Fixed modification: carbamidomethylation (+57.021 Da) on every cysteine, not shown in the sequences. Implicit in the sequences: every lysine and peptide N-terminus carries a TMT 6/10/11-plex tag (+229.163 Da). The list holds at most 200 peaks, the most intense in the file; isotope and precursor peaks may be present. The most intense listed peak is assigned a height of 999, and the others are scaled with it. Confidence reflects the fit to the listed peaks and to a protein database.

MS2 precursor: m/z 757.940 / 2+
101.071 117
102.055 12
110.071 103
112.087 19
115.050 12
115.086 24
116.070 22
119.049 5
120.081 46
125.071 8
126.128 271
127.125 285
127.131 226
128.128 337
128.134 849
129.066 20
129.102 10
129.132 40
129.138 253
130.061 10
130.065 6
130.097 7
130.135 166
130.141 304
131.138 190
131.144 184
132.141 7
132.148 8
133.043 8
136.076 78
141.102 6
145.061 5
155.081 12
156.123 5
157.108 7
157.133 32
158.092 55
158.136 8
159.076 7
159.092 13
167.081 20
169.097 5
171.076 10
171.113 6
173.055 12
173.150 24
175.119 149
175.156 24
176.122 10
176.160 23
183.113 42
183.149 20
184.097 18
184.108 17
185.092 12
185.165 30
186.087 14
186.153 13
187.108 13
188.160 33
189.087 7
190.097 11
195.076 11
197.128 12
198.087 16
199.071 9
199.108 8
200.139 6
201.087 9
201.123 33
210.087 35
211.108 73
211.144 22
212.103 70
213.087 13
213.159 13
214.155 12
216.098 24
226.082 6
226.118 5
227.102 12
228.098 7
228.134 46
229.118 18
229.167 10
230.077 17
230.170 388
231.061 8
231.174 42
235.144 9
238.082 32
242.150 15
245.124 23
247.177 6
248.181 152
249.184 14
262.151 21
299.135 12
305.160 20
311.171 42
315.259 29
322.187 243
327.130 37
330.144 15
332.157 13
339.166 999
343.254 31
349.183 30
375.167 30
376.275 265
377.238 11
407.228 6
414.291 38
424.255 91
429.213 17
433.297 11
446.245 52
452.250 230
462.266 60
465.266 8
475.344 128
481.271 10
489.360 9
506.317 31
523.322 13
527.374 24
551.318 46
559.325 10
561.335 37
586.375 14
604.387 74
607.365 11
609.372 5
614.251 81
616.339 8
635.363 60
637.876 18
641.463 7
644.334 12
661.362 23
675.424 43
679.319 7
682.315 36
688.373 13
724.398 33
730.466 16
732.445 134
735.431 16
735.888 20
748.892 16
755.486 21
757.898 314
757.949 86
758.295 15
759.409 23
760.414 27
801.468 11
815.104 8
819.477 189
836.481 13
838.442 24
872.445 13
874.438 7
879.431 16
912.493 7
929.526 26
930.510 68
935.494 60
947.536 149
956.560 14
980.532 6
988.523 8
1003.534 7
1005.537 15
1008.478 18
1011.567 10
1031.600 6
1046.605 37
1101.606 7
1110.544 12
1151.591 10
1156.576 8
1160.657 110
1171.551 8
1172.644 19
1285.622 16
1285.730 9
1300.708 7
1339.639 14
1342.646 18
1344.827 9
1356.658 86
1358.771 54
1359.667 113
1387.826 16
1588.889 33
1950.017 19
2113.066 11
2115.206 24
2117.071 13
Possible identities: {"LSPLTQSPLSSR": "fairly confident"}
Elemental formula: C63[13C]4H116N17[15N]O21
Theoretical neutral mass: 1513.8667 Da
Bonds covered: 6 of 11
From protein: Protein turtle homolog B (IGSF9B, Q9UPX0)
Species: Homo sapiens
Peak labels: 101.071 = imm. Q; 112.087 = imm. R-NH3; 126.128 = reporter ion; 127.125 = reporter ion; 127.131 = reporter ion; 128.128 = reporter ion; 128.134 = reporter ion; 129.132 = reporter ion; 129.138 = reporter ion; 130.135 = reporter ion; 130.141 = reporter ion; 131.138 = reporter ion; 131.144 = reporter ion; 132.141 = reporter ion isotope; 132.148 = reporter ion isotope; 157.108 = y1-H2O; 158.092 = y1-NH3; 175.119 = y1; 176.122 = y1 isotope; 230.170 = tag ion; 231.174 = tag ion isotope; 245.124 = y2-NH3; 262.151 = y2; 315.259 = a1; 332.157 = y3-NH3; 343.254 = b1; 349.183 = y3; 462.266 = y4; 559.325 = y5; 956.560 = b7

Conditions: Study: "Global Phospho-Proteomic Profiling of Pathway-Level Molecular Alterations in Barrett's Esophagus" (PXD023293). The sample was prepared from Homo sapiens. Sample details: material: esophageal biopsy; multiplexed: Barrett's esophagus, paired adjacent normal and non-Barrett's control biopsies. Enzyme: trypsin. For these measurements the instrument was Q Exactive HF-X. Processing: isotope clusters collapsed and converted to charge 1; other peaks left as measured.